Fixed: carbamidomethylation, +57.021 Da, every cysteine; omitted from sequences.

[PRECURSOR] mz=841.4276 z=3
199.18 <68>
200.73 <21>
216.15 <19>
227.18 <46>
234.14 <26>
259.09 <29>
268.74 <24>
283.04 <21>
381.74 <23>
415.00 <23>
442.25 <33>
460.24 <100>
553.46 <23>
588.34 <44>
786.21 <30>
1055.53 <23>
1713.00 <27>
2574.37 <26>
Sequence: ILEEEVGEIQQSGDFFIKPESK, probability 60% / something unlisted, probability 40%
Neutral mass: 2521.261 Da
Assignments:
199.18 <68> a2
200.73 <21> unknown
216.15 <19> unknown
227.18 <46> b2
234.14 <26> y2
259.09 <29> internal EE
268.74 <24> unknown
283.04 <21> unknown
381.74 <23> unknown
415.00 <23> unknown
442.25 <33> unknown
460.24 <100> y4
553.46 <23> unknown
588.34 <44> y5
786.21 <30> unknown
1055.53 <23> unknown
1713.00 <27> unknown
2574.37 <26> unknown

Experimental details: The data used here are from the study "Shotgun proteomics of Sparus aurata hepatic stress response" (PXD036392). The sample originates from Sparus aurata. Protein digestion was performed with trypsin. The instrument used was Q Exactive.